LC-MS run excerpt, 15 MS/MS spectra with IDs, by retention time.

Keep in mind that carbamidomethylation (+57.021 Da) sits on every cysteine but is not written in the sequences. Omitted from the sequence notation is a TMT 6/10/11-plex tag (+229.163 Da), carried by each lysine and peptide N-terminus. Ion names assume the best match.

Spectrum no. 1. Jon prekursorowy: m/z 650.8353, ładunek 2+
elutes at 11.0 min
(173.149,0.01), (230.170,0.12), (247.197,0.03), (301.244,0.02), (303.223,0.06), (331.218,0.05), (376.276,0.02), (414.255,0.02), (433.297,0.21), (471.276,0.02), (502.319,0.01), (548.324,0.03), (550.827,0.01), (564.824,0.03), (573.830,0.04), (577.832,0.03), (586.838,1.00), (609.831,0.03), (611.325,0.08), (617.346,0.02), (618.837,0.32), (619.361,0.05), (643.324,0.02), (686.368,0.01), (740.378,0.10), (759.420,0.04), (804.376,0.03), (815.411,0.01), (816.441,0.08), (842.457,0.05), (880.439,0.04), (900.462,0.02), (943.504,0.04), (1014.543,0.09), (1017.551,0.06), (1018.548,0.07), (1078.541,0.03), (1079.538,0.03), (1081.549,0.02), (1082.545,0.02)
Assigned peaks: 376.276 y1 | 433.297 y2 | 548.324 y3 | 619.361 y4 | 331.218 b1 | 759.420 y6-CH4SO | 414.255 b2-CH4SO | 471.276 b3-CH4SO | 804.376 b6-CH4SO | 303.223 a1 | 618.837 prec-CH4SO++ | 230.170 intact tag
Interpretation: TM[+15.9949]GM[+15.9949]ADGK 0.90
Mass error: -0.6 ppm | Intensity explained: 32% | Backbone bonds with an ion: 5 of 7 | Protein match: Deubiquitinating protein VCPIP1 (Vcpip1, Q8CF97) | Neutral mass: 1299.656 Da

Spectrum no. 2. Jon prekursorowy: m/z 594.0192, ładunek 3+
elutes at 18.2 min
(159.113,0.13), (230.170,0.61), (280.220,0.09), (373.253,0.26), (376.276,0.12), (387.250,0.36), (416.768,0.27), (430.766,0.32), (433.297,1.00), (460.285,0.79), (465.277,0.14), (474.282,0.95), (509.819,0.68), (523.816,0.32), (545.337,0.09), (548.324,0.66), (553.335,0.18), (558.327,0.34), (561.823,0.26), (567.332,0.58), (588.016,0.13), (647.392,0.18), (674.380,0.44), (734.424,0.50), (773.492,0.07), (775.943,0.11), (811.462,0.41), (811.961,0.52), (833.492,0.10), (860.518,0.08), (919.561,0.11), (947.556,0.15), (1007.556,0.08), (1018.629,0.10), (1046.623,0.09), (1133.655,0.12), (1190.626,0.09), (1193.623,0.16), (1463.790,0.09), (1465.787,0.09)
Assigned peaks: 376.276 y1 | 433.297 y2 | 548.324 y3 | 647.392 y4 | 734.424 y5 | 833.492 y6 | 1007.556 y8 | 1193.623 y10 | 773.492 b3 | 387.250 b3++ | 860.518 b4 | 430.766 b4++ | 947.556 b5 | 474.282 b5++ | 1046.623 b6 | 523.816 b6++ | 1133.655 b7 | 567.332 b7++ | 674.380 b9++ | 465.277 b5-H2O++ | 558.327 b7-H2O++ | 919.561 a5 | 1018.629 a6 | 588.016 prec-H2O+++ | 230.170 intact tag
Interpretation: KGESSVSVDGK 0.99
Mass error: +0.6 ppm | Intensity explained: 66% | Backbone bonds with an ion: 9 of 10 | Protein match: AP-3 complex subunit delta-1 (Ap3d1, F7F0K5) | Neutral mass: 1779.036 Da

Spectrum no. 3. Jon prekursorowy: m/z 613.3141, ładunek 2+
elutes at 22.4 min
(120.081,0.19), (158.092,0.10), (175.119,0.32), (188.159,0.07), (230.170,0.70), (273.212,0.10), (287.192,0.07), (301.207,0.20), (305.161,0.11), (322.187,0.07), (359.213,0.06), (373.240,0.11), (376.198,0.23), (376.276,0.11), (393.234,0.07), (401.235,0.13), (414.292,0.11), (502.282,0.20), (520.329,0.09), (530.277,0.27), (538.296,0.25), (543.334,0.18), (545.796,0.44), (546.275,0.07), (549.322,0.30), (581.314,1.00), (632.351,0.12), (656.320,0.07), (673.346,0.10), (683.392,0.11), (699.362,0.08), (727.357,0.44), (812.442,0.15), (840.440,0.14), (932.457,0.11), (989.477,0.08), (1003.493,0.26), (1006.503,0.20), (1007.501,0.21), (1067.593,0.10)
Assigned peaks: 175.119 y1 | 322.187 y2 | 287.192 b1 | 401.235 b2 | 530.277 b3 | 158.092 y1-NH3 | 305.161 y2-NH3 | 632.351 y5-CH4SO | 727.357 b5-CH4SO | 840.440 b6-CH4SO | 373.240 a2 | 502.282 a3 | 581.314 prec-CH4SO++ | 120.081 imm(F) | 230.170 intact tag
Interpretation: GNEM[+15.9949]NLFR 0.99
Mass error: +1.0 ppm | Intensity explained: 51% | Backbone bonds with an ion: 5 of 7 | Neutral mass: 1224.614 Da

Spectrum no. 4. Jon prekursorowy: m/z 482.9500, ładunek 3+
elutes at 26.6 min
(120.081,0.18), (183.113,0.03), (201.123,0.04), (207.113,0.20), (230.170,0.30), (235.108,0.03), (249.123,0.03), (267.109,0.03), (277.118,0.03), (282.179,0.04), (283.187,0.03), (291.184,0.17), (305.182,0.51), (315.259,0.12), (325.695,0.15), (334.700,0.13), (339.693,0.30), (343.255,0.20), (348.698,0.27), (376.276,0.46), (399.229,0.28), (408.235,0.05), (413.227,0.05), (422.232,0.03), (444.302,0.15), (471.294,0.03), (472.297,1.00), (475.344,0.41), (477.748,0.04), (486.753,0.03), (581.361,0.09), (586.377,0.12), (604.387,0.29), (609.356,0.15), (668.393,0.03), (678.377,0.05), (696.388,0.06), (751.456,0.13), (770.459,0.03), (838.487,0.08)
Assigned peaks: 376.276 y1 | 475.344 y2 | 604.387 y3 | 751.456 y4 | 838.487 y5 | 343.255 b1 | 472.297 b2 | 609.356 b3 | 305.182 b3++ | 696.388 b4 | 348.698 b4++ | 422.232 b5++ | 486.753 b6++ | 586.377 y3-H2O | 678.377 b4-H2O | 339.693 b4-H2O++ | 413.227 b5-H2O++ | 477.748 b6-H2O++ | 315.259 a1 | 444.302 a2 | 581.361 a3 | 668.393 a4 | 207.113 internal-SF-CO | 235.108 internal-SF | 249.123 internal-FE-CO | 267.109 internal-EH | 277.118 internal-FE | 120.081 imm(F) | 230.170 intact tag
Interpretation: IEHSFEVK 0.99
Mass error: -0.2 ppm | Intensity explained: 85% | Backbone bonds with an ion: 7 of 7 | Neutral mass: 1445.828 Da

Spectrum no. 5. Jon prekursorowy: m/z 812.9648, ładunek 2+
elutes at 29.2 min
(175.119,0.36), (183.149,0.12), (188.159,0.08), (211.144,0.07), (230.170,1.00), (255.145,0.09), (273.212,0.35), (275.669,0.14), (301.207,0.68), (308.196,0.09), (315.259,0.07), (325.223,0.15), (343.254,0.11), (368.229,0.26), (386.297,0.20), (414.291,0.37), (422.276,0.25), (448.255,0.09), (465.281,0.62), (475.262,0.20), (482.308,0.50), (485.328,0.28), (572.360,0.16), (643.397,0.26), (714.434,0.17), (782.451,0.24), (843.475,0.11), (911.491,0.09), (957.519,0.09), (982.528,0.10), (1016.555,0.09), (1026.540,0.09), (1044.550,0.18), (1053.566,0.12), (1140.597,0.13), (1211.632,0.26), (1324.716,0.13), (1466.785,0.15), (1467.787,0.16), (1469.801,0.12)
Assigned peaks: 175.119 y1 | 482.308 y4 | 782.451 y8 | 911.491 y9 | 982.528 y10 | 1053.566 y11 | 1140.597 y12 | 1211.632 y13 | 1324.716 y14 | 301.207 b1 | 414.291 b2 | 485.328 b3 | 572.360 b4 | 643.397 b5 | 714.434 b6 | 843.475 b7 | 957.519 b9 | 1044.550 b10 | 368.229 y3-NH3 | 465.281 y4-NH3 | 1026.540 b10-H2O | 273.212 a1 | 386.297 a2 | 1016.555 a10 | 183.149 internal-PI-CO | 211.144 internal-PI | 308.196 internal-PPI | 230.170 intact tag
Interpretation: AIASAAEGGSVPPIR 0.99
Mass error: +0.2 ppm | Intensity explained: 82% | Backbone bonds with an ion: 11 of 14 | Protein match: Apoptosis-inducing factor 1, mitochondrial (Aifm1, Q9JM53) | Neutral mass: 1623.915 Da

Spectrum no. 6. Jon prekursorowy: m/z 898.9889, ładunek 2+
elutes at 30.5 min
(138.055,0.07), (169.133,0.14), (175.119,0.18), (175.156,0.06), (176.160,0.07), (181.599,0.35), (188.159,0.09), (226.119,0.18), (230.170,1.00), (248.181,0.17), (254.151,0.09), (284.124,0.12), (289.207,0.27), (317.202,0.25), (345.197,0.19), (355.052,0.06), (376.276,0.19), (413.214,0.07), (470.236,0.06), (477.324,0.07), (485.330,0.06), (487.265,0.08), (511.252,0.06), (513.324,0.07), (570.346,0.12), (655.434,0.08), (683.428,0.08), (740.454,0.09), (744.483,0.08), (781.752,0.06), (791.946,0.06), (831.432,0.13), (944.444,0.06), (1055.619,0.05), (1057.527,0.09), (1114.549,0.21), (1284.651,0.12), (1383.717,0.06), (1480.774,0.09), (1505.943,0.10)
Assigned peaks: 175.119 y1 | 487.265 y5 | 831.432 y9 | 1057.527 y11 | 1114.549 y12 | 1284.651 y14 | 1383.717 y15 | 1480.774 y16 | 317.202 b1 | 513.324 b3 | 570.346 b4 | 683.428 b5 | 740.454 b6 | 413.214 y4-NH3 | 470.236 y5-NH3 | 289.207 a1 | 485.330 a3 | 655.434 a5 | 254.151 internal-PVG | 284.124 internal-GPE | 230.170 intact tag
Interpretation: SPVGLGPEGISSGPSAR 0.99
Mass error: +0.1 ppm | Intensity explained: 61% | Backbone bonds with an ion: 9 of 16 | Protein match: Cyclin T2 (Ccnt2, D3ZGL6) | Neutral mass: 1795.963 Da

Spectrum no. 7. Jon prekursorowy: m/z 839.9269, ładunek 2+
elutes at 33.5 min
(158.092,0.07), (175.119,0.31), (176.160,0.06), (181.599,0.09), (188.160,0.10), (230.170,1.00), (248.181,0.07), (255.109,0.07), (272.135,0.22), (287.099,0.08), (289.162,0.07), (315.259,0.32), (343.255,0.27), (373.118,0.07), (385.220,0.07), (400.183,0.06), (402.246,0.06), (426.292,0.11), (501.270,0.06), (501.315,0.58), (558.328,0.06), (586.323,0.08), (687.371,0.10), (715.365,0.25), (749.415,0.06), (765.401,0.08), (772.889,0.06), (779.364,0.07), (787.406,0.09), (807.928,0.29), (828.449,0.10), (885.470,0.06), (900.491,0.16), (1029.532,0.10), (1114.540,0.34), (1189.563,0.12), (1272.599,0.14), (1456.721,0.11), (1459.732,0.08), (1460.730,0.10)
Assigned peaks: 175.119 y1 | 289.162 y2 | 402.246 y3 | 501.315 y4 | 787.406 y7 | 900.491 y8 | 1029.532 y9 | 1189.563 y10 | 343.255 b1 | 779.364 b4 | 158.092 y1-NH3 | 272.135 y2-NH3 | 385.220 y3-NH3 | 1272.599 y11-CH4SO | 426.292 b2-CH4SO | 586.323 b3-CH4SO | 715.365 b4-CH4SO | 828.449 b5-CH4SO | 885.470 b6-CH4SO | 1114.540 b8-CH4SO | 315.259 a1 | 807.928 prec-CH4SO++ | 287.099 internal-GND | 400.183 internal-LGND | 230.170 intact tag
Interpretation: LM[+15.9949]CELGNDVINR 0.99
Mass error: +0.7 ppm | Intensity explained: 81% | Backbone bonds with an ion: 9 of 11 | Protein match: Arf-GAP with coiled-coil, ANK repeat and PH domain-containing protein 2 (Acap2, Q5FVC7) | Neutral mass: 1677.839 Da

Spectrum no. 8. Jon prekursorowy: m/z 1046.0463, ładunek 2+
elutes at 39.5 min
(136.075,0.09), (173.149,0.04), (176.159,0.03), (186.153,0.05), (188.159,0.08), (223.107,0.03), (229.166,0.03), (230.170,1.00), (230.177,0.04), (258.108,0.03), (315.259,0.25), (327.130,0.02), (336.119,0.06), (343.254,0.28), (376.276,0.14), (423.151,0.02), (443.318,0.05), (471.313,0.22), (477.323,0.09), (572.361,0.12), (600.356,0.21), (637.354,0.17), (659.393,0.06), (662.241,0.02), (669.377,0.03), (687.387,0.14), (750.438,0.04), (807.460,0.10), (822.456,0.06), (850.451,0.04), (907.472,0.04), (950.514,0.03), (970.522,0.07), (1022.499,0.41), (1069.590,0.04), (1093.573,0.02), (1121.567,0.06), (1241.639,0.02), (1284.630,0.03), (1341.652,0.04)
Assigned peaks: 376.276 y1 | 477.323 y2 | 637.354 y3 | 750.438 y4 | 807.460 y5 | 970.522 y6 | 1069.590 y7 | 1241.639 y9 | 343.254 b1 | 471.313 b2 | 600.356 b3 | 687.387 b4 | 850.451 b5 | 907.472 b6 | 1022.499 b7 | 1121.567 b8 | 1284.630 b9 | 1341.652 b10 | 669.377 b4-H2O | 315.259 a1 | 443.318 a2 | 572.361 a3 | 659.393 a4 | 822.456 a5 | 1093.573 a8 | 258.108 internal-QE | 336.119 internal-YGD | 423.151 internal-SYGD | 136.075 imm(Y) | 230.170 intact tag
Interpretation: IQESYGDVYGICTK 0.99
Mass error: +1.0 ppm | Intensity explained: 91% | Backbone bonds with an ion: 13 of 13 | Protein match: Plasma membrane calcium-transporting ATPase 1 (Atp2b1, P11505) | Neutral mass: 2090.078 Da

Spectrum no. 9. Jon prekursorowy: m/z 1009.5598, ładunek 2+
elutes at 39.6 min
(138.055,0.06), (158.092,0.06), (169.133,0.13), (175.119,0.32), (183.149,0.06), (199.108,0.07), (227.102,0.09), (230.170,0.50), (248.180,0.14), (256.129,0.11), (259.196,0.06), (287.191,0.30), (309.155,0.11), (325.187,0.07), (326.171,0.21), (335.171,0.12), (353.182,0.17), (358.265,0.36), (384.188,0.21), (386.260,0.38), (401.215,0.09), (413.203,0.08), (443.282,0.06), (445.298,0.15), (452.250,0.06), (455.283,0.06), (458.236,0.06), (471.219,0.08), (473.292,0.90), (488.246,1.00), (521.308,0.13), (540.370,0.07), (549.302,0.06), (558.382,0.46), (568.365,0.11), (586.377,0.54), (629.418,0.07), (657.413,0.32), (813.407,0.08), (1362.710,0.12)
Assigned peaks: 175.119 y1 | 401.215 y3 | 488.246 y4 | 813.407 y7 | 287.191 b1 | 386.260 b2 | 473.292 b3 | 586.377 b4 | 657.413 b5 | 158.092 y1-NH3 | 384.188 y3-NH3 | 471.219 y4-NH3 | 455.283 b3-H2O | 568.365 b4-H2O | 259.196 a1 | 358.265 a2 | 445.298 a3 | 558.382 a4 | 629.418 a5 | 199.108 internal-TP | 227.102 internal-PE | 256.129 internal-PGT | 326.171 internal-PLD | 353.182 internal-PPGT | 413.203 internal-PLDS | 452.250 internal-PGTPV | 549.302 internal-PPGTPV | 230.170 intact tag
Interpretation: GVSLAPPGTPVPLDSPER 0.99
Mass error: +0.2 ppm | Intensity explained: 86% | Backbone bonds with an ion: 9 of 17 | Protein match: RING finger protein 39 (Rnf39, Q920M2) | Neutral mass: 2017.105 Da

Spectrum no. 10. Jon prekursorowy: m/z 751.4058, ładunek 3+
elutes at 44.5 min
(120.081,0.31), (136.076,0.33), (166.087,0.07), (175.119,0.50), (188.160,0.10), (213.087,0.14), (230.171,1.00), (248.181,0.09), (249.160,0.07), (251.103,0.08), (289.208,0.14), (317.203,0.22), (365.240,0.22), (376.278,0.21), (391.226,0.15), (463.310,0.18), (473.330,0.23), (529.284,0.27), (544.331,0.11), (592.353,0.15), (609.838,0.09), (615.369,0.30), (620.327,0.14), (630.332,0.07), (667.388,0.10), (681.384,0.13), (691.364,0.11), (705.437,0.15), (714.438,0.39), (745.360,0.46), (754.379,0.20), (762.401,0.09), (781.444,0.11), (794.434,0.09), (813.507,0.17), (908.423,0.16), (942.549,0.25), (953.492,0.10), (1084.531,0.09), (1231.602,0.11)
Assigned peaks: 376.278 y1 | 463.310 y2 | 592.353 y3 | 705.437 y4 | 544.331 b3 | 615.369 b4 | 714.438 b5 | 813.507 b6 | 942.549 b7 | 230.171 intact tag
Interpretation: QSVAVVEVSCCVIESK 0.98
Mass error: -0.1 ppm | Intensity explained: 37% | Backbone bonds with an ion: 9 of 15 | Protein match: Ribonuclease P/MRP subunit p14 (Rpp14, A0A8I6A0M8) | Neutral mass: 2251.196 Da

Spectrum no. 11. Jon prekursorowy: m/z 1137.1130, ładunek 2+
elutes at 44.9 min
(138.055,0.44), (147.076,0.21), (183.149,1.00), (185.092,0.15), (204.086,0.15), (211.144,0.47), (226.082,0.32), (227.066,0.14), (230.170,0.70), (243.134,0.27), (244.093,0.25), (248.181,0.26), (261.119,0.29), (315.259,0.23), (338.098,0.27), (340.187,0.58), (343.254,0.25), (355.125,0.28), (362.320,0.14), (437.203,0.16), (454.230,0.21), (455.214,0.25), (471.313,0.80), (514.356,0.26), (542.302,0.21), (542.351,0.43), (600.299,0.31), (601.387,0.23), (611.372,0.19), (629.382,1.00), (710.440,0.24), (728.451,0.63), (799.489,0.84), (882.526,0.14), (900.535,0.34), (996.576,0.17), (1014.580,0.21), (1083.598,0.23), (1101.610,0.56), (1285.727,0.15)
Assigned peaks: 147.076 y1 | 261.119 y2 | 600.299 y5 | 343.254 b1 | 471.313 b2 | 542.351 b3 | 629.382 b4 | 728.451 b5 | 799.489 b6 | 900.535 b7 | 1014.580 b8 | 1101.610 b9 | 1285.727 b11 | 244.093 y2-NH3 | 611.372 b4-H2O | 710.440 b5-H2O | 882.526 b7-H2O | 996.576 b8-H2O | 1083.598 b9-H2O | 315.259 a1 | 514.356 a3 | 601.387 a4 | 183.149 internal-PL-CO | 211.144 internal-PL | 243.134 internal-LE | 340.187 internal-PLE | 454.230 internal-PLEN | 230.170 intact tag
Interpretation: IQASVATNSIASTTVPLENQ 0.99
Mass error: +0.0 ppm | Intensity explained: 80% | Backbone bonds with an ion: 13 of 19 | Neutral mass: 2272.211 Da

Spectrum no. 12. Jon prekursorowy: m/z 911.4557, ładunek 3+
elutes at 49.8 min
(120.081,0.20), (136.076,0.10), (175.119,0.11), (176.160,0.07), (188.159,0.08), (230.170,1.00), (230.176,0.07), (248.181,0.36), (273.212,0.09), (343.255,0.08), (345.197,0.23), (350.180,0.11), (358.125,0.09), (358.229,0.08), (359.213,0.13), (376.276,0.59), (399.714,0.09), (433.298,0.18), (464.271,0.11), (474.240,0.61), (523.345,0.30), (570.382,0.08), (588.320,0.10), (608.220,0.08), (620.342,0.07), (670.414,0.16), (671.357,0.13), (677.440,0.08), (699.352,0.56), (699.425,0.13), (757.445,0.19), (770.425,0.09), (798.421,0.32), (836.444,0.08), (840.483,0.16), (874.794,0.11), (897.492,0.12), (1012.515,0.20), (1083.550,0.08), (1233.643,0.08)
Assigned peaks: 376.276 y1 | 523.345 y2 | 670.414 y3 | 757.445 y4 | 359.213 b1 | 474.240 b2 | 699.352 b4 | 798.421 b5 | 897.492 b6 | 1012.515 b7 | 1083.550 b8 | 840.483 y5-CH4SO | 671.357 a4 | 770.425 a5 | 120.081 imm(F) | 230.170 intact tag
Interpretation: EDPQVVDATENSNSIM[+15.9949]SFFK 0.99
Mass error: +1.3 ppm | Intensity explained: 65% | Backbone bonds with an ion: 11 of 19 | Protein match: Breast carcinoma-amplified sequence 1 homolog (Bcas1, Q3ZB98) | Neutral mass: 2731.345 Da

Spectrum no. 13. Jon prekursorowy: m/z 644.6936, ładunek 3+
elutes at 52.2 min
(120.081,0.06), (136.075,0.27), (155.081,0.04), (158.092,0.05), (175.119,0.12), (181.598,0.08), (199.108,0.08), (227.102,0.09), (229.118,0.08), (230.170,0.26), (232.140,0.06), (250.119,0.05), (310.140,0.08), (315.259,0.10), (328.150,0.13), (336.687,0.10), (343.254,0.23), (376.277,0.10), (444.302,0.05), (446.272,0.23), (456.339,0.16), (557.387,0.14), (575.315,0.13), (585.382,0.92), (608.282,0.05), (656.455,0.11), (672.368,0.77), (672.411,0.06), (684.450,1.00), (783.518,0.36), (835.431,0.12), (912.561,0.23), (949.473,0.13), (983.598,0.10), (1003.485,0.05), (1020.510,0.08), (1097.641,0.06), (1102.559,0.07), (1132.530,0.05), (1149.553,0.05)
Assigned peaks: 175.119 y1 | 232.140 y2 | 446.272 y4 | 575.315 y5 | 672.368 y6 | 336.687 y6++ | 835.431 y7 | 949.473 y8 | 1020.510 y9 | 1149.553 y10 | 343.254 b1 | 456.339 b2 | 585.382 b3 | 684.450 b4 | 783.518 b5 | 912.561 b6 | 983.598 b7 | 1097.641 b8 | 158.092 y1-NH3 | 1003.485 y9-NH3 | 1132.530 y10-NH3 | 315.259 a1 | 557.387 a3 | 656.455 a4 | 199.108 internal-PE-CO | 227.102 internal-PE | 229.118 internal-EV | 310.140 internal-PET-H2O | 328.150 internal-PET | 136.075 imm(Y) | 230.170 intact tag
Interpretation: IIEVVEANYPETLGR 0.99
Mass error: +1.2 ppm | Intensity explained: 92% | Backbone bonds with an ion: 13 of 14 | Protein match: SEC14-like protein 1 (Sec14l1, A6HL08) | Neutral mass: 1931.059 Da

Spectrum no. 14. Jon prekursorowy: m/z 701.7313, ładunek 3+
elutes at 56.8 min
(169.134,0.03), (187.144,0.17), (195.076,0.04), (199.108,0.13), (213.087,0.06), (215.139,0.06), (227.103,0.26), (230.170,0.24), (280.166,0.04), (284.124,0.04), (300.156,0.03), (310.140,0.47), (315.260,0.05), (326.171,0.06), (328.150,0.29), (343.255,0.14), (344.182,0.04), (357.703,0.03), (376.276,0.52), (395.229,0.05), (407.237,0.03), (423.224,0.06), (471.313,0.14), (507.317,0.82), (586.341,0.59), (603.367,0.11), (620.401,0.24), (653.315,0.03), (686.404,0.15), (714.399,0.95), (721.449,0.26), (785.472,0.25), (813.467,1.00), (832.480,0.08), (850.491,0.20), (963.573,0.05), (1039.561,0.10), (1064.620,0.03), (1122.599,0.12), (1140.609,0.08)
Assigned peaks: 376.276 y1 | 507.317 y2 | 620.401 y3 | 721.449 y4 | 850.491 y5 | 963.573 y6 | 1064.620 y7 | 343.255 b1 | 471.313 b2 | 586.341 b3 | 714.399 b4 | 813.467 b5 | 1039.561 b7 | 1140.609 b8 | 832.480 y5-H2O | 1122.599 b8-H2O | 315.260 a1 | 686.404 a4 | 785.472 a5 | 187.144 internal-TI-CO | 199.108 internal-PE-CO | 215.139 internal-TI | 227.103 internal-PE | 310.140 internal-PET-H2O | 326.171 internal-VPE | 328.150 internal-PET | 344.182 internal-ETI | 230.170 intact tag
Interpretation: LQDQVPETIETLMK 0.99
Mass error: +1.0 ppm | Intensity explained: 93% | Backbone bonds with an ion: 12 of 13 | Protein match: Phospholipid-transporting ATPase (Atp8a1, A6JDA0) | Neutral mass: 2102.172 Da

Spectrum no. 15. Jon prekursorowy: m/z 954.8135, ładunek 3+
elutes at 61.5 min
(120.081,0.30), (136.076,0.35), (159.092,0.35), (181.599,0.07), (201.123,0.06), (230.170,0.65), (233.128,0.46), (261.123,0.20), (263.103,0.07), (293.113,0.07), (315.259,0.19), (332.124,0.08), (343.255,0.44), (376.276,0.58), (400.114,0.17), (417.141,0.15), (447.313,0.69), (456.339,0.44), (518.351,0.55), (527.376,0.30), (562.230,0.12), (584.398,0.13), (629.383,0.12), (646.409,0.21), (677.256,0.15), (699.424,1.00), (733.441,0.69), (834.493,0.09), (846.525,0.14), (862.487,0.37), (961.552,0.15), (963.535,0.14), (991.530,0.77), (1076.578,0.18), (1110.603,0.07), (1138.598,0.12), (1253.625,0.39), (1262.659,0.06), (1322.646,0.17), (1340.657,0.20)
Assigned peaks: 376.276 y1 | 447.313 y2 | 518.351 y3 | 646.409 y4 | 733.441 y5 | 846.525 y6 | 961.552 y7 | 1076.578 y8 | 1262.659 y9 | 343.255 b1 | 456.339 b2 | 527.376 b3 | 584.398 b4 | 699.424 b5 | 862.487 b6 | 991.530 b7 | 1138.598 b8 | 1253.625 b9 | 1340.657 b10 | 629.383 y4-NH3 | 1322.646 b10-H2O | 315.259 a1 | 834.493 a6 | 963.535 a7 | 1110.603 a8 | 201.123 internal-IS | 233.128 internal-PY-CO | 261.123 internal-PY | 263.103 internal-FD | 293.113 internal-YE | 417.141 internal-WDD | 562.230 internal-PYWD | 677.256 internal-PYWDD | 120.081 imm(F) | 136.076 imm(Y) | 159.092 imm(W) | 230.170 intact tag
Interpretation: ILAGDYEFDSPYWDDISQAAK 0.99
Mass error: +0.7 ppm | Intensity explained: 97% | Backbone bonds with an ion: 19 of 20 | Protein match: CaM kinase-like vesicle-associated protein (Camkv, Q63092) | Neutral mass: 2861.419 Da

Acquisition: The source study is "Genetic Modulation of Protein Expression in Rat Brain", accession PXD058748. Sampled organism(s): Rattus norvegicus. The sample: material: whole brain. Digest: trypsin. Mass spectrometer: Orbitrap Fusion. Fragmentation method: HCD.